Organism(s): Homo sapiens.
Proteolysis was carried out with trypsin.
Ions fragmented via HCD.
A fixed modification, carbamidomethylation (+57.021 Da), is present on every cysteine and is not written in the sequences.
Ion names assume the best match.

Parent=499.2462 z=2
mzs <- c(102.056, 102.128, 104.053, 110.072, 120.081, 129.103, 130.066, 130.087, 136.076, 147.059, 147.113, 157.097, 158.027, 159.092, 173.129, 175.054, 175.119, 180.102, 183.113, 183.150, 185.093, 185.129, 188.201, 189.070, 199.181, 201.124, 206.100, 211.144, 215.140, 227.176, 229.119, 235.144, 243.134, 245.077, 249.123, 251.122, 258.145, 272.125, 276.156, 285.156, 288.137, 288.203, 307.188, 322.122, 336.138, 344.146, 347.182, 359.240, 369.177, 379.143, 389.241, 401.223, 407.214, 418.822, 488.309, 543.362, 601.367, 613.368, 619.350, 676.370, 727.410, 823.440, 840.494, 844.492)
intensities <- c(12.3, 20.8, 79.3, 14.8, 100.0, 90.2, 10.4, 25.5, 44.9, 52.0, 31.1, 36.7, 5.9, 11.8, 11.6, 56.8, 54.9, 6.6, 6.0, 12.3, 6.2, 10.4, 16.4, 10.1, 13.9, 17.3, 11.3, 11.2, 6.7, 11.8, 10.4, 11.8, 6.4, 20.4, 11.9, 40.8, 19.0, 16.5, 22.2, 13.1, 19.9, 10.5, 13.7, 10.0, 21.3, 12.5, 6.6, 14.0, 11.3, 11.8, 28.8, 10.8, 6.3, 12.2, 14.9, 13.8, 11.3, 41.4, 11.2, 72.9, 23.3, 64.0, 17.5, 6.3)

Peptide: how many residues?
Length: 8 residues.

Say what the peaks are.
- y1+ +K, 147.113
- y2+ +E, 276.156
- y3+ +L, 389.241
- y4+ +V, 488.309
- y5+ +M, 619.350
- y6+ +G, 676.370
- y7+ +F, 823.440
- b1+ +[Carbamyl]-M, 175.054
- b2+ +F, 322.122
- b3+ +G, 379.143
- y1-H2O+, 129.103
- y1-NH3+, 130.087
- y2-H2O+, 258.145
- a1+, 147.059
- int(GM), 189.070
- int(LE-CO), 215.140
- int(LE), 243.134
- int(GMV), 288.137
- int(FGM), 336.138
- int(GMVL), 401.223
- Imm-E, 102.056
- Imm-M, 104.053
- Imm-F, 120.081

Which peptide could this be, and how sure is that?
1. [Carbamyl]-MFGMVLEK | 0.99

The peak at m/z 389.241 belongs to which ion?
m/z 389.241 represents y3+, namely the last 3 residues (LEK), charge 1+.

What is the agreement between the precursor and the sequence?
Expected m/z 499.2459; deviation +0.6 ppm.